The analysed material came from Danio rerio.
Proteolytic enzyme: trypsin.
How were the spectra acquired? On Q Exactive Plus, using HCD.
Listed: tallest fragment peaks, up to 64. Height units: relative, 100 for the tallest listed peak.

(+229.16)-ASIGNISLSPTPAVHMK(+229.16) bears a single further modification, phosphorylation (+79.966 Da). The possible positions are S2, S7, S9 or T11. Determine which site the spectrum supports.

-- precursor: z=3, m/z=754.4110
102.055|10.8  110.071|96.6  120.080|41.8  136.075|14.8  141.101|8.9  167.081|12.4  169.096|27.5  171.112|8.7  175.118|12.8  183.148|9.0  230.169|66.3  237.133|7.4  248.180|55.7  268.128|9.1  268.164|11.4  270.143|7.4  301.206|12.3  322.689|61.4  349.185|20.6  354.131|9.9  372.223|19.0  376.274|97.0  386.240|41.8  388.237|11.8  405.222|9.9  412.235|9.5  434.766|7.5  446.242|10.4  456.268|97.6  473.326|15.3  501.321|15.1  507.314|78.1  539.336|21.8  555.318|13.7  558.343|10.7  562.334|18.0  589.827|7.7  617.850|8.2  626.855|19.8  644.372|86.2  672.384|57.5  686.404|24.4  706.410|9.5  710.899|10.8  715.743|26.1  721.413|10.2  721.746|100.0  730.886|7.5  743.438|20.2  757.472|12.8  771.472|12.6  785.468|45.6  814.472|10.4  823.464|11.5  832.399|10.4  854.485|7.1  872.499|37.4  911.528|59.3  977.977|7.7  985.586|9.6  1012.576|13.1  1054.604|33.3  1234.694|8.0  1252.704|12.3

For b_7 at 872.499 and b_8 at 985.586, S9 gives a match and placement on S7 gives none. The modification must be on S9, not on T11, to fit y_8++ at 555.318 and y_7 at 1012.576. b_5 at 672.384, b_6 at 785.468 and b_7 at 872.499 can be matched with the modification on S9, but not with it on S2. The site of modification is S9; the peptide is (+229.16)-ASIGNISLS(+79.97)PTPAVHMK(+229.16).

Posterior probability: 0.99
Annotated peaks:
m/z 376.274: y_1
m/z 507.314: y_2
m/z 644.372: y_3
m/z 322.689: y_3++
m/z 743.438: y_4
m/z 372.223: y_4++
m/z 814.472: y_5
m/z 911.528: y_6
m/z 456.268: y_6++
m/z 1012.576: y_7
m/z 555.318: y_8++
m/z 301.206: b_1
m/z 388.237: b_2
m/z 501.321: b_3
m/z 558.343: b_4
m/z 672.384: b_5
m/z 785.468: b_6
m/z 872.499: b_7
m/z 985.586: b_8
m/z 589.827: y_9-H3PO4++
m/z 854.485: b_7-H2O
m/z 1054.604: b_9-H3PO4
m/z 1252.704: b_11-H3PO4
m/z 473.326: a_3
m/z 757.472: a_6
m/z 721.746: prec-H3PO4+++
m/z 141.101: PA-CO internal
m/z 169.096: PA internal
m/z 171.112: IG internal
m/z 237.133: VH internal
m/z 268.164: PAV internal
m/z 270.143: TPA internal
m/z 405.222: PAVH internal
m/z 110.071: imm H
m/z 230.169: intact tag